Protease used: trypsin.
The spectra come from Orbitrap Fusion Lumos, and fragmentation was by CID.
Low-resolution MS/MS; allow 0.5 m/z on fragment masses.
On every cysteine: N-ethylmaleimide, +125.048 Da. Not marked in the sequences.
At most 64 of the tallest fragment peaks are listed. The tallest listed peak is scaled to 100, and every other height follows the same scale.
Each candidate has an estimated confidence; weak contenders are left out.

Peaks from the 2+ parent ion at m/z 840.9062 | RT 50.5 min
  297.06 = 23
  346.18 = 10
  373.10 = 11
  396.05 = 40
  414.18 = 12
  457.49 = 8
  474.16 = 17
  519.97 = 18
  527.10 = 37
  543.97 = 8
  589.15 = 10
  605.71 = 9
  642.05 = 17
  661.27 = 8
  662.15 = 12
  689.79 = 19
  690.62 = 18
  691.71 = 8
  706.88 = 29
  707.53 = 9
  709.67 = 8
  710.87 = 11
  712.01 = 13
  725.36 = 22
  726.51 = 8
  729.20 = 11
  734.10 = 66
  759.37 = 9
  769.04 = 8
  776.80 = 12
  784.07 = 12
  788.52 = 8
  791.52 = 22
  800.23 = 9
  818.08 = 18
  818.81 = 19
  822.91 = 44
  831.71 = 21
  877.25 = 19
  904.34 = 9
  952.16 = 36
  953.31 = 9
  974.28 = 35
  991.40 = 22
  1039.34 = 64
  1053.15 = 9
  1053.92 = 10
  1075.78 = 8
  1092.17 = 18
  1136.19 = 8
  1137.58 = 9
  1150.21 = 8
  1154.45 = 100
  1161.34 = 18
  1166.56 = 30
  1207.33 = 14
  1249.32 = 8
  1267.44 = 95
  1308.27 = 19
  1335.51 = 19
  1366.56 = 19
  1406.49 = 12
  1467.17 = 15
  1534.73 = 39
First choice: NVTVIDSDFTDQAQK, confident
Formula: C71H113N19O28
Intensity explained: 58%
Cleavages seen: 13 of 14
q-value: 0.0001
Observed mass: 1679.798 Da
Order not fixed by the main ion series: D8-F9
Identified fragments: {"1154.45": "y10", "1267.44": "y11", "734.10": "y13^2", "1039.34": "y9", "396.05": "b4-H2O", "1534.73": "b14", "527.10": "b5", "952.16": "y8", "974.28": "b9-NH3", "297.06": "b3-H2O", "991.40": "b9", "831.71": "precursor-H2O^2", "1366.56": "y12", "1335.51": "b12", "642.05": "b6", "474.16": "y4", "1207.33": "b11", "414.18": "b4", "784.07": "y14^2", "1406.49": "b13", "729.20": "b7", "589.15": "y5", "346.18": "y3", "953.31": "y8 isotope", "1136.19": "y10-H2O"}